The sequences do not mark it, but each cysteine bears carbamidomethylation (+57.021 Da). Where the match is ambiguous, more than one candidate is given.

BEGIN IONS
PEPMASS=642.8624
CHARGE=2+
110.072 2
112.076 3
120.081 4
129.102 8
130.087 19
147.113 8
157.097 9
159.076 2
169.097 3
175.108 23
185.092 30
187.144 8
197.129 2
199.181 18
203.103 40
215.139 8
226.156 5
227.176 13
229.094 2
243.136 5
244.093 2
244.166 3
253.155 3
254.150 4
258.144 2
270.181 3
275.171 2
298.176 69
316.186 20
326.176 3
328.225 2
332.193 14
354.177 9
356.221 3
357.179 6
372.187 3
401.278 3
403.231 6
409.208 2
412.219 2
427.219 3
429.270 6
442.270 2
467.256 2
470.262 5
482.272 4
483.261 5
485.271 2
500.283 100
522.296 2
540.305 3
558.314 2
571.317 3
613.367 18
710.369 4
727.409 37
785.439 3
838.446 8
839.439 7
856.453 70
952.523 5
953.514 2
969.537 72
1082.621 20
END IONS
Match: TTILENLPAGQK [0.99]
Mods: none
Molecular formula: C56H97N15O19
Calculated mass: 1283.7085 Da
Precursor mass error: +1.3 ppm
Intensity explained: 89%
Protein: Argininosuccinate synthase (argG, Q2T1W2)
Protein positions: 2-13
Taxon: Burkholderia thailandensis
Stretches of unproven order: none
Explained peaks: y(5) 500.283, y(9) 969.537, y(8) 856.453, b(3)-H2O 298.176, b(2) 203.103, y(7) 727.409, b(2)-H2O 185.092, a(2) 175.108, y(10) 1082.621, b(3) 316.186, y(1)-NH3 130.087, int IL-CO 199.181, y(6) 613.367, y(3) 332.193, int IL 227.176, int PAGQ 354.177, y(1)-H2O 129.102, int TI-CO 187.144, int TI 215.139, y(1) 147.113, y(8)-H2O 838.446, y(4) 403.231, int LEN 357.179, b(4) 429.270, int ILEN 470.262, int LE 243.136, y(5)-NH3 483.261, b(7) 785.439, b(5)-H2O 540.305, int ILE 356.221, a(4) 401.278, int PA 169.097, int TI-H2O 197.129, y(9)++ 485.271, y(2)-NH3 258.144, b(5) 558.314, int TIL 328.225, int EN 244.093, y(2) 275.171

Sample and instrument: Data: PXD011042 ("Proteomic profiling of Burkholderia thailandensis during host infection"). Species listed for the study: Homo sapiens and Burkholderia thailandensis. Recorded for this sample: extract: total lysate (input); fraction: gel band 9. The digesting enzyme was trypsin. What were the spectra measured on? Q Exactive.